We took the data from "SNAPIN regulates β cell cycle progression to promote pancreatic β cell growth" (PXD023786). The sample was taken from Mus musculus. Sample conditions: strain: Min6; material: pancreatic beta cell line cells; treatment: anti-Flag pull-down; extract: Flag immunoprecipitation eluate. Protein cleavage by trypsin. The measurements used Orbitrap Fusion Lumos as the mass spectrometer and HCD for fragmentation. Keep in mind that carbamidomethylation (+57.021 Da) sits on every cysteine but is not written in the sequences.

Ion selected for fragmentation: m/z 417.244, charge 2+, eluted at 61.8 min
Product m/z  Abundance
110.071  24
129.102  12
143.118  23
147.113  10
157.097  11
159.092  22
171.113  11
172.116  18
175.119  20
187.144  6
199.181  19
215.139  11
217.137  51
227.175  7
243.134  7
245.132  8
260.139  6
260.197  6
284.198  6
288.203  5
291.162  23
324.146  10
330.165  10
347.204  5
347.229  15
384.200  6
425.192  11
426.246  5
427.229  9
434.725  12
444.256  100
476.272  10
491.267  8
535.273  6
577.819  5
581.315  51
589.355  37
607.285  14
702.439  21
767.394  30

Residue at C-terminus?
K, that is, lysine.

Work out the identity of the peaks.
y(1)+ +K = 147.113, y(2)+ +L = 260.197, y(3)+ +S = 347.229, y(4)+ +E = 476.272, y(5)+ +L = 589.355, y(6)+ +L = 702.439, b(2)+ +ML = 245.132, y(1)-H2O+ = 129.102, a(2)+ = 217.137, LES internal = 330.165

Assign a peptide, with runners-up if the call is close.
MLLESLK
Certainty: 0.99
Likely also present: VGIITWHPTAR [z=3] - b(2)+ = 157.097, y(1)+ = 175.119, y(3)+ = 347.204, y(4)+ = 444.256, y(5)+ = 581.315, y(6)+ = 767.394